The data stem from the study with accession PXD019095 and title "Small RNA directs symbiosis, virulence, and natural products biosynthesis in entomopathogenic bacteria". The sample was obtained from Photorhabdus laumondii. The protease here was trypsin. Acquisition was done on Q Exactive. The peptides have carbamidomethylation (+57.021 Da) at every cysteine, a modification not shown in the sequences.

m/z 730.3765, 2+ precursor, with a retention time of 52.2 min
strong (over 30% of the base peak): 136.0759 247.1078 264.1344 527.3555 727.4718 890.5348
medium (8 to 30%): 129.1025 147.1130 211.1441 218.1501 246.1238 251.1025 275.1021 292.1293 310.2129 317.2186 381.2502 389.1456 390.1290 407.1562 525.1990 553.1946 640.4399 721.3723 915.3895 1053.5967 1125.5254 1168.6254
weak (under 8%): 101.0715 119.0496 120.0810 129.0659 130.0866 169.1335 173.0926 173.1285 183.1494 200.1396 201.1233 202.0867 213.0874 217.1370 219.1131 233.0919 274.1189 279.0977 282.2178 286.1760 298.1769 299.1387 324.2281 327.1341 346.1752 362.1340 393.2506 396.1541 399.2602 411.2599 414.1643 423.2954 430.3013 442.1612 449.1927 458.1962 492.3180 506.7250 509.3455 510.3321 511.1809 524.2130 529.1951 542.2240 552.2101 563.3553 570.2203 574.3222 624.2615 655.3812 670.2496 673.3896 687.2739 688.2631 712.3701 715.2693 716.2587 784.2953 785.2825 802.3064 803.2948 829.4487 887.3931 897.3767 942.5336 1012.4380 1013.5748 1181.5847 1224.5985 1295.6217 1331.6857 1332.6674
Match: QYDYYSLPLVAK
Certainty: firm, 99%
Molecular formula: C70H102N14O20
Calculated mass: 1458.7395 Da
Precursor error: -0.7 ppm
Matched intensity: 81%
Backbone bonds with an ion: 11 of 11
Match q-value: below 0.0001
From protein: Aconitate hydratase (acnA, A0A6L9JSY9)
Location: 19-30
Measured neutral mass: 1458.738 Da
Peak annotations: 101.0715 (a1) | 129.1025 (y1-H2O) | 130.0866 (y1-NH3) | 136.0759 (immonium Y) | 147.1130 (y1) | 183.1494 (internal LP-CO) | 200.1396 (y2-H2O) | 201.1233 (y2-NH3) | 211.1441 (internal LP) | 218.1501 (y2) | 233.0919 (internal YS-H2O) | 251.1025 (internal YS) | 264.1344 (a2) | 274.1189 (b2-H2O) | 275.1021 (b2-NH3) | 279.0977 (internal YD) | 292.1293 (b2) | 298.1769 (internal SLP) | 299.1387 (internal YY-CO) | 310.2129 (internal PLV) | 317.2186 (y3) | 324.2281 (internal LPL) | 327.1341 (internal YY) | 381.2502 (internal PLVA) | 389.1456 (b3-H2O) | 390.1290 (b3-NH3) | 396.1541 (internal YYS-H2O) | 407.1562 (b3) | 411.2599 (internal SLPL) | 414.1643 (internal YYS) | 423.2954 (internal LPLV) | 430.3013 (y4) | 442.1612 (internal YDY) | 510.3321 (y5-NH3) | 527.3555 (y5) | 529.1951 (internal DYYS) | 542.2240 (a4) | 552.2101 (b4-H2O) | 553.1946 (b4-NH3) | 570.2203 (b4) | 640.4399 (y6) | 715.2693 (b5-H2O) | 716.2587 (b5-NH3) | 721.3723 (precursor-H2O++) | 727.4718 (y7) | 802.3064 (b6-H2O) | 803.2948 (b6-NH3) | 890.5348 (y8) | 915.3895 (b7-H2O) | 1012.4380 (b8-H2O) | 1053.5967 (y9) | 1125.5254 (b9-H2O) | 1168.6254 (y10) | 1224.5985 (b10-H2O) | 1295.6217 (b11-H2O) | 1331.6857 (y11) | 1332.6674 (y11 isotope)